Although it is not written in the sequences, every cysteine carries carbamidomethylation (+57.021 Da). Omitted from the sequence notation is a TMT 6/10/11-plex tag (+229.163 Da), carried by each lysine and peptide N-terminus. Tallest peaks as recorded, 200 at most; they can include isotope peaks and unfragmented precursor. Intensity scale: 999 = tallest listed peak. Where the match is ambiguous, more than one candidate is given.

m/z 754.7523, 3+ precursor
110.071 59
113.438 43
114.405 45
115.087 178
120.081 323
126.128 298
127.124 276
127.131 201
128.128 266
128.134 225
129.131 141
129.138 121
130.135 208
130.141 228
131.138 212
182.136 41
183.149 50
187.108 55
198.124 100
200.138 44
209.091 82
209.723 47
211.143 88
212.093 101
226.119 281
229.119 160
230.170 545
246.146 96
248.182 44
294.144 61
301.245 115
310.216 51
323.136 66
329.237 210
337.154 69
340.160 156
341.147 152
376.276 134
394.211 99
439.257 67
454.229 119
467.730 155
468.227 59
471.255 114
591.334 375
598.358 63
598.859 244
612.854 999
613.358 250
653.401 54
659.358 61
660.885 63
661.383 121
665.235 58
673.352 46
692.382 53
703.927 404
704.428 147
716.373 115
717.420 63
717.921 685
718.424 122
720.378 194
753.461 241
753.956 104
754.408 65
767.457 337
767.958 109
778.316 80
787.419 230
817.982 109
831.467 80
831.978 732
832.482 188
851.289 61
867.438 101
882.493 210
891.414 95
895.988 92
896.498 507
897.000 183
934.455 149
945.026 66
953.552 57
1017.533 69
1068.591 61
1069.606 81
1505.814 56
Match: VFDEFKPLVEEPQNL
Confidence: near certain
Modifications: only the fixed ones
Theoretical neutral mass: 2261.2349 Da
Matched intensity: 67%
Protein match: Albumin (ALB, P02768)
Protein's organism: Homo sapiens
Precursor neutral mass: 2261.235 Da
Cleavage: one end was not made by the enzyme
Order taken from the database: F2-D3, N14-L15
Peak assignments: [(246.146, "y2"), (471.255, "y4"), (329.237, "b1"), (591.334, "b3"), (720.378, "b4"), (867.438, "b5"), (612.854, "b6++"), (661.383, "b7++"), (717.921, "b8++"), (767.457, "b9++"), (831.978, "b10++"), (896.498, "b11++"), (945.026, "b12++"), (229.119, "y2-NH3"), (454.229, "y4-NH3"), (301.245, "a1"), (692.382, "a4"), (183.149, "int PL-CO"), (198.124, "int PQ-CO"), (211.143, "int PL"), (226.119, "int PQ"), (340.160, "int PQN"), (439.257, "int PLVE"), (120.081, "imm F"), (230.170, "whole tag"), (126.128, "tag reporter"), (127.124, "tag reporter"), (127.131, "tag reporter"), (128.128, "tag reporter"), (128.134, "tag reporter"), (129.131, "tag reporter"), (129.138, "tag reporter"), (130.135, "tag reporter"), (130.141, "tag reporter"), (131.138, "tag reporter"), (613.358, "b6++ iso1"), (718.424, "b8++ iso1"), (767.958, "b9++ iso1"), (832.482, "b10++ iso1"), (897.000, "b11++ iso1")]

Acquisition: In terms of species, the sample is from Homo sapiens. Sample conditions: material: vitreous humor. Proteins were digested with trypsin. Tandem mass spectra were obtained on Orbitrap Exploris 480 by means of HCD fragmentation.